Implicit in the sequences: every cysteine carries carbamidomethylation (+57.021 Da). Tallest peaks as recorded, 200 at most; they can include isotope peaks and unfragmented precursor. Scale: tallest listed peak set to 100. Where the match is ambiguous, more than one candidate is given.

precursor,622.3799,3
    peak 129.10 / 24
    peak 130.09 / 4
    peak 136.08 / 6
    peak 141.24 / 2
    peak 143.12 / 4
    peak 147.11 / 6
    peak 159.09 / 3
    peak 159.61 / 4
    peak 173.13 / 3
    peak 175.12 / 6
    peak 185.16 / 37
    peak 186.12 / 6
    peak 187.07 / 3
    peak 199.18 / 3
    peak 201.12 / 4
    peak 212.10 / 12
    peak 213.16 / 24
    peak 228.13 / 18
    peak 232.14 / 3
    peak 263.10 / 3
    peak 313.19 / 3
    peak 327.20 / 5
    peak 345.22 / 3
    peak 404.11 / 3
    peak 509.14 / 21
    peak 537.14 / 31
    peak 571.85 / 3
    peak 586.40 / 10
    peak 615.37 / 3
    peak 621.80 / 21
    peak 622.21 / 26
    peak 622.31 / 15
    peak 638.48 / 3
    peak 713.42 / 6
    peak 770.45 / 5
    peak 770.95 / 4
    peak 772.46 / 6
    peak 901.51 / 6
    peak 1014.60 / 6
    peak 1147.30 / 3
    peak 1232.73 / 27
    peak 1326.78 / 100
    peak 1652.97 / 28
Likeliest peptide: VILNVPSKLEADKIIGR
Estimated confidence: confident
Elemental formula: C84H149N23O24
Precursor error: +1.8 ppm
Share of listed intensity explained: 53%
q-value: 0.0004
Protein match: Desmocollin-3 (DSC3, Q14574)
Observed mass: 1864.118 Da
Peaks accounted for: y(12) 1326.78, a(2) 185.16, y(15) 1652.97, b(2) 213.16, internal LN 228.13, y(5) 586.40, y(7) 772.46, y(13)²⁺ 713.42, y(1) 175.12, y(9) 1014.60, y(8) 901.51, y(14)²⁺ 770.45, y(14)²⁺ 13C 770.95, y(2) 232.14, y(3) 345.22, internal AD 187.07, y(10)²⁺ 571.85, internal PSK 313.19, y(11)²⁺ 615.37

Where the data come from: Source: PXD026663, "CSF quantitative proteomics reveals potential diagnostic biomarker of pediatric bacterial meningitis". Sample: Homo sapiens. Experimental condition: material: cerebrospinal fluid. Protein cleavage by trypsin. Spectrometer: Q Exactive. Fragment m/z values are singly charged equivalents where a charge could be assigned, and as recorded otherwise.